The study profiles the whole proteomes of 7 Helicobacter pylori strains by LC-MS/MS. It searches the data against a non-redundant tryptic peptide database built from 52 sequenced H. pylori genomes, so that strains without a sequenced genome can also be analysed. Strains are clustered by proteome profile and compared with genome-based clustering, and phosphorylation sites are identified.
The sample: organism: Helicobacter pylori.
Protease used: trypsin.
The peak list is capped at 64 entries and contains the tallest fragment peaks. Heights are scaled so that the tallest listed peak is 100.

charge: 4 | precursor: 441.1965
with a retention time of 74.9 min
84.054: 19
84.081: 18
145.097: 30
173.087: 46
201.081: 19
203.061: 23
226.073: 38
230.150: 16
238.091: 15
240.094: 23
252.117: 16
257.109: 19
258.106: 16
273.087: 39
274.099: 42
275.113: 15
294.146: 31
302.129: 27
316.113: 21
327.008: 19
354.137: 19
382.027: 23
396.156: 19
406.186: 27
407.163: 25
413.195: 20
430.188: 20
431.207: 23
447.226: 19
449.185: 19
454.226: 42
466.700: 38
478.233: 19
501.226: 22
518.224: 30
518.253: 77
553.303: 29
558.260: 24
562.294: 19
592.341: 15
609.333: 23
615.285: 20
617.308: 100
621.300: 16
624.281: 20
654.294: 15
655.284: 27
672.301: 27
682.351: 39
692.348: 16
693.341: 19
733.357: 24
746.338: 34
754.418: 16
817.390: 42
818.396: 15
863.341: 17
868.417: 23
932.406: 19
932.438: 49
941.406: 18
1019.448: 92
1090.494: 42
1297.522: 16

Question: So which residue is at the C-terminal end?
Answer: Lysine (K).

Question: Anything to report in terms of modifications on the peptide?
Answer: Modified: yes (oxidation on M15).

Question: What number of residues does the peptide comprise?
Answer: 16 residues.

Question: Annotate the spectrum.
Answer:
294.146 y2
431.207 y3
617.308 y5
746.338 y6
817.390 y7
932.406 y8
1019.448 y9
1090.494 y10
302.129 b3
430.188 b4
558.260 b5
672.301 b6
230.150 y2-CH4SO
413.195 y3-H2O
682.351 y6-CH4SO
868.417 y8-CH4SO
501.226 y9-H2O²⁺
654.294 b6-H2O
145.097 a2
316.113 DAE internal
84.081 Imm-K-NH3
818.396 y7 iso1

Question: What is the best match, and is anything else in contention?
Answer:
#1 TAEQQNASDAEVSHM(ox)K | 0.99

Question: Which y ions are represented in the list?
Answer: y2, y3, y5, y6, y7, y8, y9 and y10.

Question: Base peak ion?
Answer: What appears at m/z 617.308 is y5, namely the last 5 residues (VSHMK), charge 1+.